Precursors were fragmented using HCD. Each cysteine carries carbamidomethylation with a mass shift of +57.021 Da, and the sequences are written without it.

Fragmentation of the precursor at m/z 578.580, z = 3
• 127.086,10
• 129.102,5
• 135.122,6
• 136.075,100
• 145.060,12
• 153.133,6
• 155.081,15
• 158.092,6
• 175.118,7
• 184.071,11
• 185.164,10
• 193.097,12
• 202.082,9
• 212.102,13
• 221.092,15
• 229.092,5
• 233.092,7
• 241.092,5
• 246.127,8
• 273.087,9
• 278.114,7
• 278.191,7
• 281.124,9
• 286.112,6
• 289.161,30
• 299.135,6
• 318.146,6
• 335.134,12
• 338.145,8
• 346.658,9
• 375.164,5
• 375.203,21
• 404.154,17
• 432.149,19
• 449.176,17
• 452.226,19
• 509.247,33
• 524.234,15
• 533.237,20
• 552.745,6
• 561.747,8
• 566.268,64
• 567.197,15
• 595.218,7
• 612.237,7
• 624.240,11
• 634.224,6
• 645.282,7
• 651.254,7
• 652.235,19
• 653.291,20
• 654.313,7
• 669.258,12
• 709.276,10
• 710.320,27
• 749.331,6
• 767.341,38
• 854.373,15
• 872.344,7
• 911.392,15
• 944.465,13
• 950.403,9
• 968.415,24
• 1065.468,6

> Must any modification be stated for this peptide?
No, none to report.

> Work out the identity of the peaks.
[(175.12, "y1"), (289.16, "y3"), (452.23, "y4"), (509.25, "y5"), (566.27, "y6"), (710.32, "y8"), (767.34, "y9"), (854.37, "y10"), (911.39, "y11"), (968.42, "y12"), (1065.47, "y13"), (533.24, "y13^2"), (561.75, "y14^2"), (221.09, "b2"), (278.11, "b3"), (335.13, "b4"), (449.18, "b5"), (612.24, "b6"), (669.26, "b7"), (158.09, "y1-NH3"), (318.15, "y7-H2O^2"), (346.66, "y8-H2O^2"), (749.33, "y9-H2O"), (375.16, "y9-H2O^2"), (950.40, "y12-H2O"), (524.23, "y13-H2O^2"), (552.75, "y14-H2O^2"), (432.15, "b5-NH3"), (595.22, "b6-NH3"), (651.25, "b7-H2O"), (652.24, "b7-NH3"), (193.10, "a2"), (127.09, "int. GP-CO"), (145.06, "int. GS"), (155.08, "int. GP"), (184.07, "int. GGS-H2O"), (202.08, "int. GGS"), (212.10, "int. GPG"), (229.09, "int. GGN"), (286.11, "int. GGGN"), (299.14, "int. PGGS"), (136.08, "imm Y")]

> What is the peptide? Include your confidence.
YGGGNYGPGGSGGSGGYGGR
Match probability: 0.99
Other candidates: none

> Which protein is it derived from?
Heterogeneous nuclear ribonucleoproteins A2/B1 (HNRNPA2B1, P22626), residues 331 to 350.